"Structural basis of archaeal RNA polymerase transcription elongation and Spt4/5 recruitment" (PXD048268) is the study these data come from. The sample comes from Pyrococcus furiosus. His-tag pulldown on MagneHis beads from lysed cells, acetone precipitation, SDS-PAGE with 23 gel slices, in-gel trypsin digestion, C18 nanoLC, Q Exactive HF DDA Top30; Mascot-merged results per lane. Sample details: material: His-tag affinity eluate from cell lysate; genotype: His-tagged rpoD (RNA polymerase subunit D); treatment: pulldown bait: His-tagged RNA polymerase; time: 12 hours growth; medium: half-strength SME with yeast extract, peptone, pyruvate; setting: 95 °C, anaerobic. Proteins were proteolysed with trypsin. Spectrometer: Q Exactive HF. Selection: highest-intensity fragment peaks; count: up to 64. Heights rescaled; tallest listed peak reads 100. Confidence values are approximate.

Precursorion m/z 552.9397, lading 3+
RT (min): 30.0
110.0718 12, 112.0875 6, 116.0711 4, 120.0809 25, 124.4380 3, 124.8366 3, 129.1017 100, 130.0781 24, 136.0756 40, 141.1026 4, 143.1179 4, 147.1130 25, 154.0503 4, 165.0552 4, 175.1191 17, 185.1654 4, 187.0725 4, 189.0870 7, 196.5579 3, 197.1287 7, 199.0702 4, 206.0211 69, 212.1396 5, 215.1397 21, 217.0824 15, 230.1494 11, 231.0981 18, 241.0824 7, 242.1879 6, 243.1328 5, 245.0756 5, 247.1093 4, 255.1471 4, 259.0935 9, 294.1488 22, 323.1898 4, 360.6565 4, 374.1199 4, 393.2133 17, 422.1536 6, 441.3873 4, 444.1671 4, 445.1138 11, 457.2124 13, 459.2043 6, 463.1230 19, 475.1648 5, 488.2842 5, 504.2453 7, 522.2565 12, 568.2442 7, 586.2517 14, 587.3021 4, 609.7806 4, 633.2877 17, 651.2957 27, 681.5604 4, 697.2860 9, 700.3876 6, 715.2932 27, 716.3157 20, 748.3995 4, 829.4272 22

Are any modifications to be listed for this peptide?
Yes, as follows: oxidation on M12.

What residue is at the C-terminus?
The residue is lysine (K).

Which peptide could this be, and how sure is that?
IKLTDEEIEEYM(ox)K
Confidence: very strong
Alternatives: none close

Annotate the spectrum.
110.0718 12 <none>, 112.0875 6 <none>, 116.0711 4 <none>, 120.0809 25 <none>, 124.4380 3 <none>, 124.8366 3 <none>, 129.1017 100 <y1-H2O>, 130.0781 24 <none>, 136.0756 40 <imm(Y)>, 141.1026 4 <none>, 143.1179 4 <none>, 147.1130 25 <y1>, 154.0503 4 <none>, 165.0552 4 <none>, 175.1191 17 <none>, 185.1654 4 <none>, 187.0725 4 <none>, 189.0870 7 <none>, 196.5579 3 <none>, 197.1287 7 <none>, 199.0702 4 <none>, 206.0211 69 <none>, 212.1396 5 <none>, 215.1397 21 <none>, 217.0824 15 <none>, 230.1494 11 <y2-CH4SO>, 231.0981 18 <none>, 241.0824 7 <none>, 242.1879 6 <b2>, 243.1328 5 <none>, 245.0756 5 <none>, 247.1093 4 <none>, 255.1471 4 <none>, 259.0935 9 <none>, 294.1488 22 <y2>, 323.1898 4 <none>, 360.6565 4 <none>, 374.1199 4 <int(DEE)>, 393.2133 17 <y3-CH4SO>, 422.1536 6 <int(EEY)>, 441.3873 4 <none>, 444.1671 4 <none>, 445.1138 11 <none>, 457.2124 13 <y3>, 459.2043 6 <none>, 463.1230 19 <none>, 475.1648 5 <int(TDEE)>, 488.2842 5 <none>, 504.2453 7 <none>, 522.2565 12 <y4-CH4SO>, 568.2442 7 <y4-H2O>, 586.2517 14 <y4>, 587.3021 4 <none>, 609.7806 4 <none>, 633.2877 17 <none>, 651.2957 27 <y5-CH4SO>, 681.5604 4 <none>, 697.2860 9 <y5-H2O>, 700.3876 6 <b6>, 715.2932 27 <y5>, 716.3157 20 <none>, 748.3995 4 <none>, 829.4272 22 <b7>

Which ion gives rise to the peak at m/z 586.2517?
m/z 586.2517 is labelled y4, which refers to the last 4 residues (EYMK), charge 1+.